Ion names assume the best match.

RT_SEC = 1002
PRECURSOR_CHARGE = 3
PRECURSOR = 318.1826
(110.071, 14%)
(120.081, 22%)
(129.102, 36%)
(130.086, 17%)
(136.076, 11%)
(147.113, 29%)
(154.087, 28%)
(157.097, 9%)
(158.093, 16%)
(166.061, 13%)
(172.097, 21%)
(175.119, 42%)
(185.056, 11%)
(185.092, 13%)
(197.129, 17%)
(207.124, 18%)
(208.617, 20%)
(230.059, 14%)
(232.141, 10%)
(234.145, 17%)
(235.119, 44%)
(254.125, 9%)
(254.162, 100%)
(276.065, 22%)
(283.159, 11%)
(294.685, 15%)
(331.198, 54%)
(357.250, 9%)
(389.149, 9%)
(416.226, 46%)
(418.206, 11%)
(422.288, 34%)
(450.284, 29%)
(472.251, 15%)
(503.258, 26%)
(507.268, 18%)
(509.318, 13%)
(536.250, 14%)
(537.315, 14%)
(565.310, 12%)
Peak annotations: y1 (175.119); y2 (232.141); y4 (416.226); y4^2 (208.617); y5 (503.258); b2 (254.162); b4 (450.284); b5 (537.315); y1-NH3 (158.093); a4 (422.288); a5 (509.318)
Sequences that fit:
#1 RPPVSPSGR (0.98)
Chemical formula: C40H69N15O12; Theoretical neutral mass: 951.5250 Da; Mass error: +1.0 ppm; Explained intensity: 40%; Protein match: Ankyrin-2 (ANK2, Q01484); Protein's organism: Homo sapiens; Neutral mass: 951.526 Da

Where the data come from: Sample origin: Homo sapiens. Sample details: clinical group: histologically normal; time: adult; material: frontal cortex; extract: basic reversed-phase peptide fractionation; method: basic reversed-phase fractionation, LTQ Orbitrap Elite; fraction: 14. Proteins were cut into peptides with trypsin. Peptide fragmentation: HCD.